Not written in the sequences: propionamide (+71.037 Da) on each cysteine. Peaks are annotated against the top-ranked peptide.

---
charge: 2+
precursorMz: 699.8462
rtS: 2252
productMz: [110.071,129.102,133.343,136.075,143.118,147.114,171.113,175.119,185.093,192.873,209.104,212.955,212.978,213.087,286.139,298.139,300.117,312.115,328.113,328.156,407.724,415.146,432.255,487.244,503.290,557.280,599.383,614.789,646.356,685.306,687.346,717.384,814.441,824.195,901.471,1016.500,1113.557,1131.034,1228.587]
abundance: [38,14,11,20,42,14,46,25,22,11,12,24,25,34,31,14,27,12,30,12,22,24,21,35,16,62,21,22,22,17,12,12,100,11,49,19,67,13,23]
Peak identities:
175.119  y1
432.255  y4
503.290  y5
646.356  y6
717.384  y7
814.441  y8
407.724  y8 2+
901.471  y9
1016.500  y10
1113.557  y11
557.280  y11 2+
1228.587  y12
614.789  y12 2+
171.113  b2
286.139  b3
143.118  a2
185.093  SP internal
213.087  DP internal
300.117  PDS internal
328.113  DPD internal
415.146  DPDS internal
Putative peptide: AVDPDSPAE[+14.0157]ASGLR
ID confidence: 0.90
Modifications: methylation on E9
Theoretical neutral mass: 1397.6787 Da
Matched intensity: 69%
Backbone bonds with an ion: 10 of 13
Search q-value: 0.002
Protein's organism: Bos taurus
Stretches of unproven order: A1-V2, S11-L13

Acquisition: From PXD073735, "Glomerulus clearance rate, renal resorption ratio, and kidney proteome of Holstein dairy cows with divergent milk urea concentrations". Taxonomy: Bos taurus. Sample conditions: strain: German Holstein; material: kidney cortex and medulla; medium: total mixed ration, 15% crude protein. Proteolysis: trypsin. Spectra were acquired on Q Exactive HF.